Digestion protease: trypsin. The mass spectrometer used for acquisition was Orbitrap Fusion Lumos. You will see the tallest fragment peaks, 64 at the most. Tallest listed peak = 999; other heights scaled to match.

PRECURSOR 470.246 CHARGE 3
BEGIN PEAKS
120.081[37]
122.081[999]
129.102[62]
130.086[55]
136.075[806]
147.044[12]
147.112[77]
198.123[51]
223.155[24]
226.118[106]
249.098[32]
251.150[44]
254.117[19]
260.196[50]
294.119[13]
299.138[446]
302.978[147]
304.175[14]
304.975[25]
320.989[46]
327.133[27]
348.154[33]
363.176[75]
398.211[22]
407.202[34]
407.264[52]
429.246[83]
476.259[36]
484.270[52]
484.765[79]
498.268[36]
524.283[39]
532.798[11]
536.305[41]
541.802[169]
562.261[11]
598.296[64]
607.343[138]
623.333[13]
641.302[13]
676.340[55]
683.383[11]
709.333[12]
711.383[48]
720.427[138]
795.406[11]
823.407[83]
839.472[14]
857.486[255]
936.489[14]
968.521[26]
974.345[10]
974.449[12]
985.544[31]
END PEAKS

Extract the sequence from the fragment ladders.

For precursor m/z 470.246 and charge 3+: neutral mass 1407.716 Da.

The y series goes from the C-terminus, and its starting value is water plus a proton (19.018):
y1 147.112: +128.094 = K
y2 260.196: +113.084 = L/I
y3 407.264: +147.068 = F
y4 536.305: +129.041 = E
y5 607.343: +71.038 = A
y6 720.427: +113.084 = L/I
y7 857.486: +137.059 = H
y8 985.544: +128.058 = Q
From: last y ion; to: whole peptide (MH+); difference: 423.18 = residues left unassigned

These steps get as far as [gap 423.18]QHLAEFLK, leaving the gaps open. L = Leu or Ile.

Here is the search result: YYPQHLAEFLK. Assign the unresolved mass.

423.18: YYP, 423.179 by calculation
The whole peptide comes to 1407.719 Da, against 1407.716 measured.

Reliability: high
Fragment matches: 120.081 is F immonium; 129.102 is y1-H2O; 130.086 is y1-NH3; 136.075 is Y immonium; 147.112 is y1; 198.123 is internal PQ-CO; 223.155 is internal HL-CO; 226.118 is internal PQ; 251.150 is internal HL; 260.196 is y2; 299.138 is a2; 304.175 is y5 2+; 327.133 is b2; 348.154 is internal AEF; 363.176 is internal PQH; 407.264 is y3; 429.246 is y7 2+; 476.259 is internal PQHL; 484.270 is y8-H2O 2+; 484.765 is y8-NH3 2+; 532.798 is y9-H2O 2+; 536.305 is y4; 541.802 is y9 2+; 607.343 is y5; 623.333 is y10 2+; 676.340 is internal PQHLAE; 720.427 is y6; 839.472 is y7-H2O; 857.486 is y7; 968.521 is y8-NH3; 985.544 is y8